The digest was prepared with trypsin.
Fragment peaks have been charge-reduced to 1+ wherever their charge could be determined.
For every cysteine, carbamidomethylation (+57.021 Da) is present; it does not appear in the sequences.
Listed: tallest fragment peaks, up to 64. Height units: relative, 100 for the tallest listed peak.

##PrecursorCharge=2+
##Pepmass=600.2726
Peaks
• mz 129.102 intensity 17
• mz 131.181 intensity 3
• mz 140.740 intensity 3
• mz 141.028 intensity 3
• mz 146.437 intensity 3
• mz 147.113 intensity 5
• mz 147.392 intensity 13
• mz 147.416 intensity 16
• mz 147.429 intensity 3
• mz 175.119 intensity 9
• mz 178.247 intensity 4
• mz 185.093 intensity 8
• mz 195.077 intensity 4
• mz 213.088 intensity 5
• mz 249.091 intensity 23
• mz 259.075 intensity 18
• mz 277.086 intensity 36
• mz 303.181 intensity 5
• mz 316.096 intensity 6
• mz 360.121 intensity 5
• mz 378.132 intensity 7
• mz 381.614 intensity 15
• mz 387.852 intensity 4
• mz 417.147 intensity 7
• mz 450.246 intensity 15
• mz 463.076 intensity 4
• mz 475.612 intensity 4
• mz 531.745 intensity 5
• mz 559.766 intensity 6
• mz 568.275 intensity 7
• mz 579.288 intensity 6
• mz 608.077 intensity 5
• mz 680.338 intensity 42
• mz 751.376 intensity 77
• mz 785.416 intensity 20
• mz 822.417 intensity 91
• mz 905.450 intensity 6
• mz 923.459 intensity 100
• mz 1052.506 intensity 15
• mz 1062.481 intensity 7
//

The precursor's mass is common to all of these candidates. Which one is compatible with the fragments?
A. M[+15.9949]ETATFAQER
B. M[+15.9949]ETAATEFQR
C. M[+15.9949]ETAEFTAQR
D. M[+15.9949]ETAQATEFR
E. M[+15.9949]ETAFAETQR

M[+15.9949]ETAATEFQR, choice B. Looking at matched b and y ions, we get 7 for A, 11 for B, 8 for C, 7 for D and 8 for E.

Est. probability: 99%
Peak identities:
923.46  y8
822.42  y7
751.38  y6
680.34  y5
277.09  b2
249.09  a2
259.08  b2-H2O
1052.51  y9
450.25  y3
175.12  y1
568.28  parent-CH4SO 2+
378.13  b3
579.29  y4
905.45  y8-H2O
360.12  b3-H2O
303.18  y2
213.09  b2-CH4SO